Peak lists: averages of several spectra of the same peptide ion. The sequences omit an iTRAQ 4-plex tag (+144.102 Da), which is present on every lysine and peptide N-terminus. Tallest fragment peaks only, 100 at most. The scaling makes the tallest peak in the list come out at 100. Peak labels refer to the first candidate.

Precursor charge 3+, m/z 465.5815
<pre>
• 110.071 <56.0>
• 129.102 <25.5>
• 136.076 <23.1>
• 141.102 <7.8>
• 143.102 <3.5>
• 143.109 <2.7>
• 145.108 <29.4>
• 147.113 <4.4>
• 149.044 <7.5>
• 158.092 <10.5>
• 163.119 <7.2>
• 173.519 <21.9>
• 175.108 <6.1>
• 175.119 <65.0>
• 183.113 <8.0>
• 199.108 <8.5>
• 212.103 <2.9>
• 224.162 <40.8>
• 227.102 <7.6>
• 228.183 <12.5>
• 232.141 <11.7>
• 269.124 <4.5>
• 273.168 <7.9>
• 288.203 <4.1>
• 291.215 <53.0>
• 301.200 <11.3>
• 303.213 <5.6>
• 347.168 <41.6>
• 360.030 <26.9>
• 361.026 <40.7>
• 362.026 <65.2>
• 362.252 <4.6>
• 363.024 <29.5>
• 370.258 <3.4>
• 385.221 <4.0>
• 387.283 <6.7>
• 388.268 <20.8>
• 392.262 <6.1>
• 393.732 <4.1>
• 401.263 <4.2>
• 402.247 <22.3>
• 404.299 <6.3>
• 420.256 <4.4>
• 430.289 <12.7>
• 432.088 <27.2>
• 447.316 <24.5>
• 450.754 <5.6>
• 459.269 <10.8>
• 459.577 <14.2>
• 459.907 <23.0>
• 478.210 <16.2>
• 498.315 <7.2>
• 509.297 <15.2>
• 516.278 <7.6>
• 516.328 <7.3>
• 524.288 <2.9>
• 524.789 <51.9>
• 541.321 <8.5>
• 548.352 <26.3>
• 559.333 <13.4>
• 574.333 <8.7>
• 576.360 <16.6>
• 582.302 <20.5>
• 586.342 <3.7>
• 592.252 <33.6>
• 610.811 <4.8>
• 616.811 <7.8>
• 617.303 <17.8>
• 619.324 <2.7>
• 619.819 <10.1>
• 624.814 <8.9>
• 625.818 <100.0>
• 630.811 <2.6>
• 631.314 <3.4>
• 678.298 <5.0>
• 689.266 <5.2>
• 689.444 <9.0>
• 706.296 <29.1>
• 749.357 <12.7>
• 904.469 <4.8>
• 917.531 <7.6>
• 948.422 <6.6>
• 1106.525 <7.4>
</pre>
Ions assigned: tag ion 145.11 | y1-NH3+ 158.09 | y1+ 175.12 | y2++ 224.16 | b1+ 232.14 | b2+ 347.17 | y5-NH3++ 393.73 | y5++ 402.25 | y2-NH3+ 430.29 | y2+ 447.32 | y6-NH3++ 450.75 | y6++ 459.27 | p-H2O+++ 459.58 | p-NH3+++ 459.91 | b3+ 478.21 | y7-NH3++ 516.28 | y7++ 524.79 | y3-NH3+ 559.33 | y3+ 576.36 | y8++ 582.30 | b4+ 592.25 | b8++ 610.81 | a5+ 678.30 | b5-NH3+ 689.27 | y4+ 689.44 | b5+ 706.30 | y6+ 917.53 | b7+ 948.42
Candidate: SDMNNIEKR (secure)
Modified residues: only the fixed ones
Intensity explained: 40%
Residues the ladder does not order: none

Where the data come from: The biological source of the sample is Plasmodium falciparum. Fragmentation was done with HCD.